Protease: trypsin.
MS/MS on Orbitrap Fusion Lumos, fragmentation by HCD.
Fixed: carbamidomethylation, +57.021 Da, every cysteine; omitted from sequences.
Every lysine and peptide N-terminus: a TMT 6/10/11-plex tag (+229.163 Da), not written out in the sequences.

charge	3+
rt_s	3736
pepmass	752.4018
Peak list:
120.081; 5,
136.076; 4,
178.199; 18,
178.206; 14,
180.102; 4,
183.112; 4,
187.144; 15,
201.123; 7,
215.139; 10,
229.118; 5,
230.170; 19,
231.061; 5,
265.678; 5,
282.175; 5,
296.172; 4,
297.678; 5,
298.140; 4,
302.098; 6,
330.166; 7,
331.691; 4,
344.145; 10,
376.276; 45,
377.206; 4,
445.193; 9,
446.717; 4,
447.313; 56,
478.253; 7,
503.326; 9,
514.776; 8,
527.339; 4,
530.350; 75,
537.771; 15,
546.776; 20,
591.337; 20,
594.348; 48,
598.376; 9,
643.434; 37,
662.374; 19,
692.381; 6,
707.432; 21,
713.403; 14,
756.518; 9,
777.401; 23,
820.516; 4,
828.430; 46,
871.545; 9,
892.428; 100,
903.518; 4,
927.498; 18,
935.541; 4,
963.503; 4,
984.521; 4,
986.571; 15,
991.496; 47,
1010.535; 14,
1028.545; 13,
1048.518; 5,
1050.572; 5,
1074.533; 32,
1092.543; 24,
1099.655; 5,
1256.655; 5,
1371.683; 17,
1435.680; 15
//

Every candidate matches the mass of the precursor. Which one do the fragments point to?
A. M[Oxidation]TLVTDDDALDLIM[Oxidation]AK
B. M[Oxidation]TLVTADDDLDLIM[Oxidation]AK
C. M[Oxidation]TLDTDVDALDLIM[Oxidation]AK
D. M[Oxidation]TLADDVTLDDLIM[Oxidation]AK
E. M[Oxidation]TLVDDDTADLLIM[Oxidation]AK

M[Oxidation]TLADDVTLDDLIM[Oxidation]AK, listed as D. Ion matches (b and y): 11 for A, 12 for B, 11 for C, 17 for D and 10 for E.

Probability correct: 0.99
Fragment assignments: VT-H2O internal 183.112 | TL-CO internal 187.144 | VT internal 201.123 | TL internal 215.139 | LD internal 229.118 | intact tag 230.170 | DD internal 231.061 | y3-CH4SO^2+ 265.678 | y3^2+ 297.678 | ADD internal 302.098 | TLD internal 330.166 | LDD internal 344.145 | y1 376.276 | b1 377.206 | TLDD internal 445.193 | y2 447.313 | b2 478.253 | b3-CH4SO 527.339 | y3-CH4SO 530.350 | b3 591.337 | y3 594.348 | b4-CH4SO 598.376 | y4-CH4SO 643.434 | b4 662.374 | y4 707.432 | b5-CH4SO 713.403 | y5-CH4SO 756.518 | b5 777.401 | y5 820.516 | b6-CH4SO 828.430 | y6-CH4SO 871.545 | b6 892.428 | b7-CH4SO 927.498 | y6 935.541 | a7 963.503 | y7-CH4SO 986.571 | b7 991.496 | b8-CH4SO 1028.545 | y7 1050.572 | b8-H2O 1074.533 | b8 1092.543 | y8-CH4SO 1099.655 | b10-CH4SO 1256.655 | b11-CH4SO 1371.683 | b11 1435.680